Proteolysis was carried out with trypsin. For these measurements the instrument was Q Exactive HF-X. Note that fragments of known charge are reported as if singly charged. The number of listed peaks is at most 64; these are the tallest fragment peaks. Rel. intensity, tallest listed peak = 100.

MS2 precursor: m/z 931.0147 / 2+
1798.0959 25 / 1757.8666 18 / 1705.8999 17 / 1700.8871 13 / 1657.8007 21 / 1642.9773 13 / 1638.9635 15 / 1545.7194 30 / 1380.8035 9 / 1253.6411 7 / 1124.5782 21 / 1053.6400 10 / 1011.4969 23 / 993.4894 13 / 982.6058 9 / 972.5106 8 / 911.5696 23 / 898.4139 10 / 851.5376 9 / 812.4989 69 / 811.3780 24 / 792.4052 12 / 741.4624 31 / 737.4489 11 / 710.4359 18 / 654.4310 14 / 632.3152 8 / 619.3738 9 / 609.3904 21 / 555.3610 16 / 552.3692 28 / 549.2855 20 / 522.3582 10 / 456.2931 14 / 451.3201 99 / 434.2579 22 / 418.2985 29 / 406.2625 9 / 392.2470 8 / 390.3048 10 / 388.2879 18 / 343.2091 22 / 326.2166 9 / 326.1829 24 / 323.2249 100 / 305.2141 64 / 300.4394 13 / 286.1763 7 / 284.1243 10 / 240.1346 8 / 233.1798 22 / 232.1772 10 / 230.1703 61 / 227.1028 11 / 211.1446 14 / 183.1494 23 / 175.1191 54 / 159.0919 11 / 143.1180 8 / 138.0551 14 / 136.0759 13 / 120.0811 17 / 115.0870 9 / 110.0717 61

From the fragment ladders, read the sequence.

Since the precursor at m/z 931.0147 has charge 2+, its neutral mass is 1860.015 Da.

y ladder from the C-terminus, baseline water + proton = 19.018:
y1 451.3201: +432.3023 = K(+304.21)
y2 522.3582: +71.0381 = A
y3 609.3904: +87.0322 = S
y4 737.4489: +128.0585 = Q
The last y ion falls 1123.57 short of MH+, which corresponds to residues left unassigned

From the N-terminus, the b series, with one proton (1.007) as its origin:
b1 434.2579: +433.2506 = E with the terminal +304.21
b2 549.2855: +115.0276 = D
b4 811.3780: +262.0925 = maybe D + F, or M + M; order not shown
b5 898.4139: +87.0359 = S
b6 1011.4969: +113.0830 = L/I
b7 1124.5782: +113.0813 = L/I

Putting the steps together: (tmtpro)-ED[262.0925]SLLQSAK(tmtpro). This is not a full sequence. L = Leu or Ile.

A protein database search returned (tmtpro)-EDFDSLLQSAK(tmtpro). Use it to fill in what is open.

262.0925: FD, 262.095 by calculation
The whole peptide comes to 1860.013 Da, against 1860.015 measured.

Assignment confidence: 0.99
Peak assignments:
120.0811: Imm-F
305.2141: tag ion
406.2625: a1
434.2579: b1
451.3201: y1
522.3582: y2
549.2855: b2
609.3904: y3
737.4489: y4
811.3780: b4
898.4139: b5
993.4894: b6-H2O
1011.4969: b6
1124.5782: b7